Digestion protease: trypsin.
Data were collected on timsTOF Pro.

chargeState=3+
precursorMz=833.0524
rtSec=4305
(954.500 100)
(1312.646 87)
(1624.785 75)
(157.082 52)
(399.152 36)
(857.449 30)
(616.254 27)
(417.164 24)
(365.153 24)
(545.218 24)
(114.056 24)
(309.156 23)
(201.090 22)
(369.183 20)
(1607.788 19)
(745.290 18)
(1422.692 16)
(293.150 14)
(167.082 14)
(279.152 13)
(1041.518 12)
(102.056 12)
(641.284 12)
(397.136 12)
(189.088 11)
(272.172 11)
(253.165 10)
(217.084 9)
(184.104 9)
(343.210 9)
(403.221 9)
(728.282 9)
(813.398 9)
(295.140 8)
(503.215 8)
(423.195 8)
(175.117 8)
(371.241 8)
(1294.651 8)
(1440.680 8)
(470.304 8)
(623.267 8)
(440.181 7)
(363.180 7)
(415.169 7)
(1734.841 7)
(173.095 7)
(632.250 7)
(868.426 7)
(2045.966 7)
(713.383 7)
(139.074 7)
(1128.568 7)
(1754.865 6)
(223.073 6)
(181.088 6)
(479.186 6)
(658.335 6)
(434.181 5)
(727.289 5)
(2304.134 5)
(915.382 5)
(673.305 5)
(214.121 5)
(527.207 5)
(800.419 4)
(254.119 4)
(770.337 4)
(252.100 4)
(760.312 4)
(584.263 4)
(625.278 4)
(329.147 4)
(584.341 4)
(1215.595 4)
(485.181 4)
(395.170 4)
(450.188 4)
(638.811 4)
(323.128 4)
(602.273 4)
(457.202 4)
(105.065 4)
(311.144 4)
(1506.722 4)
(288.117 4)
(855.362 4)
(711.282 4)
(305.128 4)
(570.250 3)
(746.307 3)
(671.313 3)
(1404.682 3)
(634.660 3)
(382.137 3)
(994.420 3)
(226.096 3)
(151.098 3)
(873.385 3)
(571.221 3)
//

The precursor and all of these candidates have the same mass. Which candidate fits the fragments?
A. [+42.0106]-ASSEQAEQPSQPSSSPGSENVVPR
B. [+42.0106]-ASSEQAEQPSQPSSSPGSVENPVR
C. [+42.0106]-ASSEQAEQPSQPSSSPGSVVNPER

A ([+42.0106]-ASSEQAEQPSQPSSSPGSENVVPR). Matched b and y ions stand at 22 for A, 19 for B and 18 for C.

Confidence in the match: very high, 99%
Assigned peaks: y9 (954.500), y13 (1312.646), y16 (1624.785), b4-H2O (399.152), y8 (857.449), b6 (616.254), b4 (417.164), b5 (545.218), b1 (114.056), b2 (201.090), y16-NH3 (1607.788), b7 (745.290), y14-H2O (1422.692), y10 (1041.518), E immonium (102.056), y2 (272.172), b7-NH3 (728.282), y1 (175.117), y3 (371.241), y13-H2O (1294.651), y14 (1440.680), y4 (470.304), y17-H2O (1734.841), a2 (173.095), y17-NH3++ (868.426), y6 (713.383), y11 (1128.568), b7-H2O (727.289), b5-H2O (527.207), y7 (800.419), internal-PSQPSS (584.263), internal-EQA (329.147), y5 (584.341), y12 (1215.595), internal-QAEQ (457.202), b3 (288.117), b8-H2O (855.362)